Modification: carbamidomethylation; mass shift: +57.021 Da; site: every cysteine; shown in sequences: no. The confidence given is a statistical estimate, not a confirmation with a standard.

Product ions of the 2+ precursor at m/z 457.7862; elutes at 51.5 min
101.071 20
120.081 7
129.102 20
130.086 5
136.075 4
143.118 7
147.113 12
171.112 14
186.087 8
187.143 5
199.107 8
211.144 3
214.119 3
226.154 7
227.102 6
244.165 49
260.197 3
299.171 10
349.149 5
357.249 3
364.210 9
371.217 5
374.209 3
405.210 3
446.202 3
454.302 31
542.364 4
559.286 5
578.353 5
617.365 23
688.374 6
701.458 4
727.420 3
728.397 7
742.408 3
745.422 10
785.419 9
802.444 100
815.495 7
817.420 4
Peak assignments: 129.102 (a2); 147.113 (y1); 815.495 (y8); 130.086 (y1-NH3); 701.458 (y6); 260.197 (y2); 214.119 (b3)
Rank 1: VGGIINTLK
Confidence in the match: 40%
Lower-ranked matches: VNNTILLK, probability 30%; NAIVEKLK, probability 5%
More than one peptide fits the precursor and some of the fragments.
Neutral mass: 913.558 Da
Further peaks fit a co-eluting peptide: IGQYPLPK (2+, m/z 458.27): 171.112 (b2); 244.165 (y2); 299.171 (b3); 357.249 (y3); 454.302 (y4); 559.286 (b5); 617.365 (y5); 745.422 (y6); 802.444 (y7)

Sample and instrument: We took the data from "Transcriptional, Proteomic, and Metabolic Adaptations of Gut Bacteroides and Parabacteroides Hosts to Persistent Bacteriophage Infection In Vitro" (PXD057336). The sample was digested using trypsin. The instrument in this experiment was Orbitrap Exploris 480; ions were fragmented by HCD.